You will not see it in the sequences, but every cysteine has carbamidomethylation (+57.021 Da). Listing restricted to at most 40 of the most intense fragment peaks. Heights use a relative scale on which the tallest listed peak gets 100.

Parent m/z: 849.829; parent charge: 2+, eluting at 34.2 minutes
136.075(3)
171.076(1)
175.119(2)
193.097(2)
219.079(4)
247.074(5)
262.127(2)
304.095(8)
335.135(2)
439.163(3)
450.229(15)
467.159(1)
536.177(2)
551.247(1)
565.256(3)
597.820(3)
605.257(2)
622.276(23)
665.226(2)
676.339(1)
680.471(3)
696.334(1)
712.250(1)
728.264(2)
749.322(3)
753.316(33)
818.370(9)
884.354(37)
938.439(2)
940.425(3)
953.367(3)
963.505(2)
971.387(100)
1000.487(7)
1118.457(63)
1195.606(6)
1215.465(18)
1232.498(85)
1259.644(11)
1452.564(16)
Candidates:
1. DMGYNFSMMGDSTSR [confident]
PTMs: none | Elemental formula: C68H103N19O26S3 | Theoretical neutral mass: 1697.6484 Da | Share of listed intensity explained: 83% | Protein: H(+)-transporting two-sector ATPase (PPAR00522_LOCUS7494, A0A6U0VAK8) | Location: 330-344 | Neutral mass: 1697.643 Da | Residues whose order the peaks leave open: D1-M2, S12-S14
Assignments:
136.075(3) <immonium Y>
171.076(1) <unknown>
175.119(2) <y1>
193.097(2) <unknown>
219.079(4) <a2>
247.074(5) <b2>
262.127(2) <unknown>
304.095(8) <b3>
335.135(2) <GYN internal>
439.163(3) <a4>
450.229(15) <y4>
467.159(1) <b4>
536.177(2) <unknown>
551.247(1) <unknown>
565.256(3) <y5>
597.820(3) <unknown>
605.257(2) <unknown>
622.276(23) <y6>
665.226(2) <unknown>
676.339(1) <unknown>
680.471(3) <unknown>
696.334(1) <unknown>
712.250(1) <unknown>
728.264(2) <b6>
749.322(3) <unknown>
753.316(33) <y7>
818.370(9) <unknown>
884.354(37) <y8>
938.439(2) <unknown>
940.425(3) <unknown>
953.367(3) <unknown>
963.505(2) <unknown>
971.387(100) <y9>
1000.487(7) <unknown>
1118.457(63) <y10>
1195.606(6) <unknown>
1215.465(18) <y11-NH3>
1232.498(85) <y11>
1259.644(11) <unknown>
1452.564(16) <unknown>

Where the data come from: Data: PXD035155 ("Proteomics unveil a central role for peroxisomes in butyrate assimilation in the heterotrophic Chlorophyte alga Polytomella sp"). The sample derives from Polytomella sp. SAG 198.80. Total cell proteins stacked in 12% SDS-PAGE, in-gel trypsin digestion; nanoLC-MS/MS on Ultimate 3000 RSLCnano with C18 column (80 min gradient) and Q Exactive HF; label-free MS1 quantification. Conditions of this sample: strain: SAG 198.80; material: cells; medium: HBP medium with butyrate (1 gC/L); time: exponential growth phase. The protein sample was treated with trypsin for digestion. Recorded on Q Exactive HF.